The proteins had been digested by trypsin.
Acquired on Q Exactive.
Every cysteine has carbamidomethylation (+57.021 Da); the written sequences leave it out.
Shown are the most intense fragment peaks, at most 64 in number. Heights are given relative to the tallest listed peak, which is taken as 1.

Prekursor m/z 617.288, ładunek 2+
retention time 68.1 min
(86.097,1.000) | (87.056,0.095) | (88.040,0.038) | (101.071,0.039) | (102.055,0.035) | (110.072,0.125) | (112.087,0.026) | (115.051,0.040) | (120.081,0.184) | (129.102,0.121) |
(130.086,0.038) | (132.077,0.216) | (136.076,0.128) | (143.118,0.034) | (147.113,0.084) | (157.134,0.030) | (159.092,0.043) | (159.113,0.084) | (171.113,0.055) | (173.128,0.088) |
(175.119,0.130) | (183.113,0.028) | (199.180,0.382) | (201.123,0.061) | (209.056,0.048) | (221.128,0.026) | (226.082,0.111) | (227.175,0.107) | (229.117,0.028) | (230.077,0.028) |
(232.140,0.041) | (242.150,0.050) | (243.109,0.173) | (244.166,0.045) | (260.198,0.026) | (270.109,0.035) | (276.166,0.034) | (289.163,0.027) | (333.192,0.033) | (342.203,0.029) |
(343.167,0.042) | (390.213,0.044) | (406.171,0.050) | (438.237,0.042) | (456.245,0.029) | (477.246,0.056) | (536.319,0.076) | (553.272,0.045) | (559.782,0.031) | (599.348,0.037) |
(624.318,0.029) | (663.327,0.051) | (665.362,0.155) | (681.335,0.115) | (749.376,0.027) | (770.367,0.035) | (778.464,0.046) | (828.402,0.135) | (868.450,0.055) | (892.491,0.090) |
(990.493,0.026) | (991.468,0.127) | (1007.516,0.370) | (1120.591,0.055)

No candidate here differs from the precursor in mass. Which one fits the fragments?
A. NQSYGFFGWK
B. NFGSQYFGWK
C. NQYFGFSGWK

Candidate C.

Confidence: confident
Marked peaks: 87.056 [a1]; 101.071 [imm Q]; 120.081 [imm F]; 129.102 [y1-18]; 130.086 [y1-17]; 136.076 [imm Y]; 147.113 [y1]; 159.092 [imm W]; 226.082 [b2-17]; 243.109 [b2]; 333.192 [y2]; 390.213 [y3]; 406.171 [b3]; 477.246 [y4]; 624.318 [y5]; 663.327 [y6-18]; 681.335 [y6]; 828.402 [y7]; 991.468 [y8]
Looks chimeric with: IIDNIEFITR, 2+, precursor 617.35. Ions: 175.119 [y1]; 227.175 [b2]; 276.166 [y2]; 342.203 [b3]; 456.245 [b4]; 536.319 [y4]; 665.362 [y5]; 892.491 [y7]; 1007.516 [y8]